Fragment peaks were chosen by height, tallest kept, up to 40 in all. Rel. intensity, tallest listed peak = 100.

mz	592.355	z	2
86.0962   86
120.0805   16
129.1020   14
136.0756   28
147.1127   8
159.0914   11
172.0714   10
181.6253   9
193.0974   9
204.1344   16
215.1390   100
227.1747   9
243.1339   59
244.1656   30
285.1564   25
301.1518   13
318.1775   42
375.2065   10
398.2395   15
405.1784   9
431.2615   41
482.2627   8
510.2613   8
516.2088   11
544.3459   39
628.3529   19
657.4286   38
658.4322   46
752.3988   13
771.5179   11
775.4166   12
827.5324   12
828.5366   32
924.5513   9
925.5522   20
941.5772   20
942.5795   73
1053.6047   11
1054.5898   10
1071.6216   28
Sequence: IENGLLLLNGK (prob. 0.99)
Elemental formula: C53H94N14O16
Calculated monoisotopic mass: 1182.6972 Da
Intensity explained: 58%
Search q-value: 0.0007
Protein's organism: Escherichia coli
Measured neutral mass: 1182.695 Da
Order not fixed by the main ion series: I1-E2, G4-L5
Ions assigned: 86.0962 (immonium L/I), 129.1020 (y1-18), 147.1127 (y1), 172.0714 (int. NG), 204.1344 (y2), 215.1390 (a2), 227.1747 (int. LL), 243.1339 (b2), 285.1564 (int. NGL), 301.1518 (y3-17), 318.1775 (y3), 398.2395 (int. NGLL), 431.2615 (y4), 510.2613 (b5-17), 544.3459 (y5), 657.4286 (y6), 827.5324 (y8), 924.5513 (y9-17), 941.5772 (y9)

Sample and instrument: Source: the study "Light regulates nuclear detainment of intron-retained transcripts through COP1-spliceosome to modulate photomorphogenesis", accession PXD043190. The sample was sourced from Arabidopsis thaliana. Conditions of this sample: genotype: DCS3 overexpression (HA tag); treatment: immunoprecipitation bait DCS3 (HA tag). enzyme=trypsin. MS instrument: Orbitrap Fusion | fragmentation: HCD.